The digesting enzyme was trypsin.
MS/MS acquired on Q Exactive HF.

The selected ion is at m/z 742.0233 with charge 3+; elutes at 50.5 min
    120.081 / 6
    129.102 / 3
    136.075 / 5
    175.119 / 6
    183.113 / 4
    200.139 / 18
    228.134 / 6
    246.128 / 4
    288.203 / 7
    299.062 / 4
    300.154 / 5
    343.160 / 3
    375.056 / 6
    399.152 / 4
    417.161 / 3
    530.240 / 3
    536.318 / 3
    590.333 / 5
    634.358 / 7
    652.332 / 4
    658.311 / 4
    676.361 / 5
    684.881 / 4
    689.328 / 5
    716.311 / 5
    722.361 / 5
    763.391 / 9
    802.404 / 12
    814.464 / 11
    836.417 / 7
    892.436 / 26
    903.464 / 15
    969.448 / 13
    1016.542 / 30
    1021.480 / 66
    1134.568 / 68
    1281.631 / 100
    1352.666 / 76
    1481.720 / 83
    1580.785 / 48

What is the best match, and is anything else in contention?
NIDATEVEAFIEEETTKER - 0.99

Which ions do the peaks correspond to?
y10 at 1281.63, y12 at 1481.72, y11 at 1352.67, y9 at 1134.57, y8 at 1021.48, y13 at 1580.79, y7 at 892.44, a2 at 200.14, y6 at 763.39, y5 at 634.36, y1 at 175.12, imm F at 120.08, b2 at 228.13, int(IDA) at 300.15, b3 at 343.16, int(DATE) at 417.16